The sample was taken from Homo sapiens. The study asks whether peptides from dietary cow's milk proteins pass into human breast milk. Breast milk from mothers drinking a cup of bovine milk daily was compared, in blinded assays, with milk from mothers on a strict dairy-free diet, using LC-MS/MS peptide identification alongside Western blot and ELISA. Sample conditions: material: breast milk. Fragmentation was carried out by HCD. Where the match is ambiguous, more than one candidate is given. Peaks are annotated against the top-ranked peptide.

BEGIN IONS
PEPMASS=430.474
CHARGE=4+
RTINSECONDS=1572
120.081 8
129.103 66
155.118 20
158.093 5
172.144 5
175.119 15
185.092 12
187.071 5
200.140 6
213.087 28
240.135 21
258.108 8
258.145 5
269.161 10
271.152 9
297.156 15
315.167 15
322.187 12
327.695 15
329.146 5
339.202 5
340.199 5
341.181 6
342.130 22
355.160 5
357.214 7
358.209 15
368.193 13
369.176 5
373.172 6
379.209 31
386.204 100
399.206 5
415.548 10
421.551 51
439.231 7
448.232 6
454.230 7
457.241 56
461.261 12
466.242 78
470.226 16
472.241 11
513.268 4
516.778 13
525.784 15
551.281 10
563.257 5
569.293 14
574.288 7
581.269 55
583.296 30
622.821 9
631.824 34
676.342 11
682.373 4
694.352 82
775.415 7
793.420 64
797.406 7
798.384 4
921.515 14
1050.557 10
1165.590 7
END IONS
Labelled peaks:
y1 +R	175.119
y2 +F	322.187
y3 +G	379.209
y4 +S	466.242
y5 +D	581.269
y6 +L	694.352
y7 +V	793.420
y8 +K	921.515
y8 2+	461.261
y9 +E	1050.557
y9 2+	525.784
y10 +D	1165.590
y10 2+	583.296
y11 2+ +P	631.824
y11 3+	421.551
b2 +KA	200.140
b3 +D	315.167
b4 +A	386.204
b5 +A	457.241
b10 2+	513.268
y1-NH3	158.093
y4-H2O	448.232
y5-H2O	563.257
y6-H2O	676.342
y7-H2O	775.415
y9-H2O 2+	516.778
y10-H2O 2+	574.288
y11-H2O 2+	622.821
b3-H2O	297.156
b4-H2O	368.193
b4-NH3	369.176
b4-NH3 2+	185.092
b5-H2O	439.231
a2	172.144
a4	358.209
int. AD	187.071
int. PD	213.087
int. AAP	240.135
int. ADA	258.108
int. EK	258.145
int. ADAA	329.146
int. EKV-H2O	339.202
int. PDE	342.130
int. DAAP	355.160
int. EKV	357.214
int. DEK	373.172
int. PDEK	470.226
int. DEKV	472.241
int. PDEKV	569.293
int. PDEKVL	682.373
imm. F	120.081
Likeliest peptide: KADAAPDEKVLDSGFR - very high, 99%
PTMs: none
Chemical formula: C74H119N21O26
Matched intensity: 85%
From protein: Polymeric immunoglobulin receptor (PIGR, P01833)
Species: Homo sapiens
Stretches of unproven order: K1-A2